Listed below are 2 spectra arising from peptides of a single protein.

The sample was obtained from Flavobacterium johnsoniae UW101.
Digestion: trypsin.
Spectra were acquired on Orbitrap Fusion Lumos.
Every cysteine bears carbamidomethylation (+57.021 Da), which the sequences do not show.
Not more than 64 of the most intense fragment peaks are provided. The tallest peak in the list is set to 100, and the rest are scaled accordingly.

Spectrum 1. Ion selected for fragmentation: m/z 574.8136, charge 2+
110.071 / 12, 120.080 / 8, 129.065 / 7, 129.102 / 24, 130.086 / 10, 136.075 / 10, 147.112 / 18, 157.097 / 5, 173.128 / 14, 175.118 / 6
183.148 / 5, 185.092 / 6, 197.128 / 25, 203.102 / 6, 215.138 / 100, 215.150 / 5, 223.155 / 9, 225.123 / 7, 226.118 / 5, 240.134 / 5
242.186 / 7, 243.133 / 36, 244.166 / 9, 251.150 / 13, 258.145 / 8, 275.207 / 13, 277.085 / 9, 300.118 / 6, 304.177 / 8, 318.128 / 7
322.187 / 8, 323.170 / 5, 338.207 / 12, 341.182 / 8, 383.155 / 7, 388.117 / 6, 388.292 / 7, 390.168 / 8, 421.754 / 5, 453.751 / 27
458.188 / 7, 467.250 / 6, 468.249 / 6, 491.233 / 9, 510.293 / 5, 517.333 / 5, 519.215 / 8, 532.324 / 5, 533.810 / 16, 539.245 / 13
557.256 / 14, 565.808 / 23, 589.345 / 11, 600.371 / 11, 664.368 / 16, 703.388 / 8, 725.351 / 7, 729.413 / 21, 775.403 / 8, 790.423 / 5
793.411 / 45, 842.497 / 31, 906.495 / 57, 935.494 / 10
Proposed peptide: EILEM[+15.9949]ELKK (confidence 0.99)
What each peak is: y1 = 147.112, y2 = 275.207, y3 = 388.292, y4 = 517.333, y5 = 664.368, y6 = 793.411, y7 = 906.495, y7^2 = 453.751, y8^2 = 510.293, b2 = 243.133, y1-18 = 129.102, y1-17 = 130.086, y5-64 = 600.371, y6-64 = 729.413, y6-18 = 775.403, y7-64 = 842.497, y7-64^2 = 421.754, b2-18 = 225.123, b3-18 = 338.207, b4-18 = 467.250, a2 = 215.138, precursor-18^2 = 565.808, LK internal = 242.186, EM[+15.9949] internal = 277.085, LEM[+15.9949] internal = 390.168, LEM[+15.9949]E internal = 519.215
Probable co-eluting peptide: HLAPIGNSPLENHTPK [z=3] - y2 = 244.166, b2 = 251.150, b3 = 322.187, b5 = 532.324, b6 = 589.345, b7 = 703.388, b8 = 790.423, y8 = 935.494

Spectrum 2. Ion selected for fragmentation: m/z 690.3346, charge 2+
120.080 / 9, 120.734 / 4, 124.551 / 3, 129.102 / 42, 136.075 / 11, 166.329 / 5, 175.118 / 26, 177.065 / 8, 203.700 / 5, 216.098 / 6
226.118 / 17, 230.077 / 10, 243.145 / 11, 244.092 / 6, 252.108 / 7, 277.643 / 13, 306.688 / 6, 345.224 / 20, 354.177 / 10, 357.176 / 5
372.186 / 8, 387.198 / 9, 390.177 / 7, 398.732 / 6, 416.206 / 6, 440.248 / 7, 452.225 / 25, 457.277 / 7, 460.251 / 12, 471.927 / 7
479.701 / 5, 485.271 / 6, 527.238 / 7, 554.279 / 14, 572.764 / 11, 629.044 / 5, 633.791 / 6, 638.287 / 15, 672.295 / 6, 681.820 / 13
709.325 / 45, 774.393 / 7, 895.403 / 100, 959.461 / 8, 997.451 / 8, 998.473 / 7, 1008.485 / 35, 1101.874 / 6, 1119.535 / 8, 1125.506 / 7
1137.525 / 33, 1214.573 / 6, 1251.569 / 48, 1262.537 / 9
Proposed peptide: KNEIWAADNYR (confidence 0.99)
What each peak is: y1 = 175.118, y3 = 452.225, y5 = 638.287, y6 = 709.325, y7 = 895.403, y8 = 1008.485, y9 = 1137.525, y10 = 1251.569, b2 = 243.145, b3 = 372.186, b4 = 485.271, b2-17 = 226.118, b3-18 = 354.177, a4 = 457.277, precursor-17^2 = 681.820, NE-28 internal = 216.098, DN internal = 230.077, NE internal = 244.092, NEI internal = 357.176, Y immonium = 136.075

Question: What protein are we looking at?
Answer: Response regulator receiver protein (Fjoh_3526, A5FE22).

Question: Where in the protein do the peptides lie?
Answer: KNEIWAADNYR (459-469), EILEMELKK (758-766).

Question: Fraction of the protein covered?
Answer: The coverage comes to 20 of 921 residues, or 2%.